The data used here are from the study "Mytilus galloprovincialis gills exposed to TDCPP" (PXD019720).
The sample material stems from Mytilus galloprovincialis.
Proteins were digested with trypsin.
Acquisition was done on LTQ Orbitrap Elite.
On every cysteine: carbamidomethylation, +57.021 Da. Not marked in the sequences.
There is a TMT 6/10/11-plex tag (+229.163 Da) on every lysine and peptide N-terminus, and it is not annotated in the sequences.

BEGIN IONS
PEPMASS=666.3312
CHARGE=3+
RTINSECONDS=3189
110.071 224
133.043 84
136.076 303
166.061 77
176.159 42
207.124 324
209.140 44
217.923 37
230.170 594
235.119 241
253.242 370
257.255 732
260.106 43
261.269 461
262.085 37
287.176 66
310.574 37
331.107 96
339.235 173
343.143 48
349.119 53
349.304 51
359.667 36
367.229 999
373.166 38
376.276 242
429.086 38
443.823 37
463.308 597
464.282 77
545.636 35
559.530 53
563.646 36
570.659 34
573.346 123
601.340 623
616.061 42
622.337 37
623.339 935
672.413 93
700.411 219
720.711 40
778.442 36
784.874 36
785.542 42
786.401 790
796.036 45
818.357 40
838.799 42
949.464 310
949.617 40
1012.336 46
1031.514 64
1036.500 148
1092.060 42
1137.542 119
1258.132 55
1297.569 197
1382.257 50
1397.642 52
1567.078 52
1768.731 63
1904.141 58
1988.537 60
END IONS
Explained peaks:
376.276 y1 +K
463.308 y2 +S
623.339 y3 +C
786.401 y4 +Y
949.464 y5 +Y
1036.500 y6 +S
1137.542 y7 +T
1297.569 y8 +C
367.229 b1 +H
464.282 b2 +P
601.340 b3 +H
700.411 b4 +V
339.235 a1
573.346 a3
672.413 a4
207.124 int PH-CO
235.119 int PH
260.106 int VC
262.085 int CT
331.107 int CTS-H2O
349.119 int CTS
110.071 imm(H)
133.043 imm(C(cam))
136.076 imm(Y)
230.170 intact tag
Putative peptide: HPHVCTSYYCSK (99%)
Modified residues: only the fixed ones; Calculated mass: 1995.9701 Da; Error: +0.8 ppm; Share of listed intensity explained: 70%; Residues whose order the peaks leave open: none